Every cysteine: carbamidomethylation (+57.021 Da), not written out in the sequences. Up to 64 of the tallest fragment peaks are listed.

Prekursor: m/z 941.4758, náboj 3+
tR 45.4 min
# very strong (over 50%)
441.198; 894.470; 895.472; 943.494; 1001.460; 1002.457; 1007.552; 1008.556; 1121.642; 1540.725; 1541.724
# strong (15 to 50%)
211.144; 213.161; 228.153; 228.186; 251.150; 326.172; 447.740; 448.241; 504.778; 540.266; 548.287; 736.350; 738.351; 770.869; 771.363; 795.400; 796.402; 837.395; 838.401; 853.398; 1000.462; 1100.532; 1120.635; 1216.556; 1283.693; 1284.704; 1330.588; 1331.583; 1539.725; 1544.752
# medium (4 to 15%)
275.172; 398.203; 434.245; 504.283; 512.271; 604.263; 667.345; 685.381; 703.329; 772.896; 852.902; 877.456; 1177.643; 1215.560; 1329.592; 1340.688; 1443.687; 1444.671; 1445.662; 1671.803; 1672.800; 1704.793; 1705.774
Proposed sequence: LHSITDQVLLYPIDDVYTGMCLQK
Assignment confidence: very high
PTMs: only the fixed ones | Calculated monoisotopic mass: 2821.4030 Da | Explained intensity: 41% | Backbone bonds with an ion: 13 of 23 | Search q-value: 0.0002 | Measured neutral mass: 2821.406 Da | Order not shown by the fragments: L1-H2, S3-D6, P12-I13, D14-V16, G19-M20, C21-L22, Q23-K24
Fragment assignments: 895.472: b8 13C, 894.470: b8, 441.198: int PIDD, 1007.552: b9, 1120.635: b10, 795.400: b7, 326.172: int PID, 837.395: y7, 1000.462: y8, 1283.693: b11, 736.350: y6, 448.241: b8^2 13C, 447.740: b8^2, 548.287: y4, 1539.725: y13, 251.150: b2, 540.266: int PIDDV, 504.283: b9^2, 275.172: y2, 398.203: b7^2, 877.456: b8-17, 703.329: int PIDDVY, 1329.592: y11, 667.345: b6

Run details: Source species: Equus caballus. The sample: material: seminal plasma. Digest: trypsin. Precursors were fragmented using HCD; instrument: Q Exactive HF.